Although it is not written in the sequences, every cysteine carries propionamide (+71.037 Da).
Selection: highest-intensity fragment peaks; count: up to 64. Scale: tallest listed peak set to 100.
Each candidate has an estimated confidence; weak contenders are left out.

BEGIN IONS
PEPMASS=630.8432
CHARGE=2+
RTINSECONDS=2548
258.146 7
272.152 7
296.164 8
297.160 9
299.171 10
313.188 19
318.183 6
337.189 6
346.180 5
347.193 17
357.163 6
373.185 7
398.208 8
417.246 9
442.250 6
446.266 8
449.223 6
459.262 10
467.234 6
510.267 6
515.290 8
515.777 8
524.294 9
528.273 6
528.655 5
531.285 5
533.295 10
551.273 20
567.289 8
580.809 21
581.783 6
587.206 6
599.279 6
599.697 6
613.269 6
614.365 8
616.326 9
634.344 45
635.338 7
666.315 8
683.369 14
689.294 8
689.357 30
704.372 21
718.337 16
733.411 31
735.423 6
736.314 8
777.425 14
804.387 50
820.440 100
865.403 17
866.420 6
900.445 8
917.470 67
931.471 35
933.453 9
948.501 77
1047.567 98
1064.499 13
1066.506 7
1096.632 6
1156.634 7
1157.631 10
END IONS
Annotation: y3 +AEK at 347.193; y4 +V at 446.266; y5 +S at 533.295; y6 +T at 634.344; y7 +V at 733.411; y8 +S at 820.440; y9 +Q at 948.501; y10 +V at 1047.567; y10++ at 524.294; b3 +NVV at 313.188; b5 +QS at 528.273; y2-H2O at 258.146; y5-H2O at 515.290; y6-H2O at 616.326; y9-NH3 at 931.471; y10-NH3++ at 515.777; b3-NH3 at 296.164; b5-H2O at 510.267
Top hit: NVVQSVTSVAEK
Reliability: confident, 99%
PTMs: none
Calculated monoisotopic mass: 1259.6721 Da
Matched intensity: 49%
Cleavages seen: 8 of 11
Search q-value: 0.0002
Neutral mass: 1259.672 Da
Specificity: one end was not made by the enzyme
Order taken from the database: N1-V2, A10-K12

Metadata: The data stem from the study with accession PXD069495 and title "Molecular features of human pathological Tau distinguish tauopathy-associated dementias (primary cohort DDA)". Source organism: Homo sapiens. Sample details: material: cerebral cortex; clinical group: Alzheimer disease; extract: sarkosyl-insoluble fraction. The protease used was trypsin. Spectrometer: timsTOF Pro.